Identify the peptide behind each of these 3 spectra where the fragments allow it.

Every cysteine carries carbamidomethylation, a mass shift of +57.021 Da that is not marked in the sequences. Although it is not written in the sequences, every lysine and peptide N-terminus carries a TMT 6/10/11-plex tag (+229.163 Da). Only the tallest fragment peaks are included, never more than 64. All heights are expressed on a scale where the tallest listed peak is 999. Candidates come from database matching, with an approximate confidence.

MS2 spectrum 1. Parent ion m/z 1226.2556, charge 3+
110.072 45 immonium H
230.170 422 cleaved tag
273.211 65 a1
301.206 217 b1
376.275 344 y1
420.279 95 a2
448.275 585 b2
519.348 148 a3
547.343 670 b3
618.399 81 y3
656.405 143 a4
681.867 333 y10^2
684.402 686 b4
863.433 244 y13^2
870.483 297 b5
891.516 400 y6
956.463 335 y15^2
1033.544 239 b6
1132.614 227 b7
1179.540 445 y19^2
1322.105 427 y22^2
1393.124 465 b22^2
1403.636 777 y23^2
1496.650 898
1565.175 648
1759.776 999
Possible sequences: {"AFVHWYVGEGMEEGEFSEAREDMAALEK at M+1": 0.99}
Modifications: only the fixed ones | Matched intensity: 75% | Bond coverage: 14 of 27

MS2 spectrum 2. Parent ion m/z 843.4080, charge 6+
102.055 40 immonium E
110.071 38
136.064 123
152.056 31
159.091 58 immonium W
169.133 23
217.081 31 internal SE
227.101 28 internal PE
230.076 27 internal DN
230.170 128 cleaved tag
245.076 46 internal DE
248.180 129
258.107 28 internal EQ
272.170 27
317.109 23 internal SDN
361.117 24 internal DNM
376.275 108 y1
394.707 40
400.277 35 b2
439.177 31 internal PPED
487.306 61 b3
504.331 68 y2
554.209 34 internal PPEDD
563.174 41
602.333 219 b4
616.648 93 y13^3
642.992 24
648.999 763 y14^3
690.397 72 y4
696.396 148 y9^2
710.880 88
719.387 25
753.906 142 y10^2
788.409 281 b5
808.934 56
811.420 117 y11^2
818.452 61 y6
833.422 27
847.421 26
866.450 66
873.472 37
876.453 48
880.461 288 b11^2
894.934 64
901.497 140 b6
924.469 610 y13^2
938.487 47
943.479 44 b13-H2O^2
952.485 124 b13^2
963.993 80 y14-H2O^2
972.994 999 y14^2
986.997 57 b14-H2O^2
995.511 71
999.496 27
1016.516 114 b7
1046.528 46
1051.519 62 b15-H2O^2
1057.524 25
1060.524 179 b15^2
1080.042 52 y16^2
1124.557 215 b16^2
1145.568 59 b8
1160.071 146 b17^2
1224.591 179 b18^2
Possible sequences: {"AVSDWIDEQEKGSSEQAESDNMDVPPEDDSKEGAGEQK at M+2": 0.80, "AVSDWIDEQEKGSSEQAESDN[+0.9840]MDVPPEDDSKEGAGEQK at M+1": 0.20}
Either deamidation, or the instrument picked a heavier isotope.
Protein's organism: Homo sapiens

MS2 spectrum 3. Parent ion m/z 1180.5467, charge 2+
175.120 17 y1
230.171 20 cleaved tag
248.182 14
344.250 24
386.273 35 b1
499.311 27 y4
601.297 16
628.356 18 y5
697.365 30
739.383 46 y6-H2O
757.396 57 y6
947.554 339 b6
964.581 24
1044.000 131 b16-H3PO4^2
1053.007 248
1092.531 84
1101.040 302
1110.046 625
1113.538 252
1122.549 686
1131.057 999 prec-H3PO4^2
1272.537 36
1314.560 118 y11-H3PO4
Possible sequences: {"RGLLYDS[+79.9663]DEEDEERPAR at M+1": 0.90}
Modifications: phosphorylation on S7 | Matched intensity: 44% | Bond coverage: 6 of 16 | Protein's organism: Homo sapiens

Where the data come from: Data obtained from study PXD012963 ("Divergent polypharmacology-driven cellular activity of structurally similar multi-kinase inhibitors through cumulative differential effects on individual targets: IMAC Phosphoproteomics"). The sample was obtained from Homo sapiens. The study compares two structurally related multi-kinase inhibitors, foretinib and cabozantinib, in lung cancer cells to explain their different anticancer activity. This dataset holds IMAC phosphoproteomics of H1155 cells treated with either drug or DMSO in duplicate, with all six samples combined in one TMT 6-plex pool and split into fractions. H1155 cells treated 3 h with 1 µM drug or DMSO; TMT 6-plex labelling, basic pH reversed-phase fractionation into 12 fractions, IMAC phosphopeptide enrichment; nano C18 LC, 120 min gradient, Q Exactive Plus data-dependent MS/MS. The sample: strain: NCI-H1155; material: cells; health: lung cancer cell line; dose: 1 µM; time: 3 h; extract: IMAC phosphopeptide enrichment; tmt channels: DMSO vehicle, foretinib, cabozantinib (duplicates each). Proteins were digested with trypsin.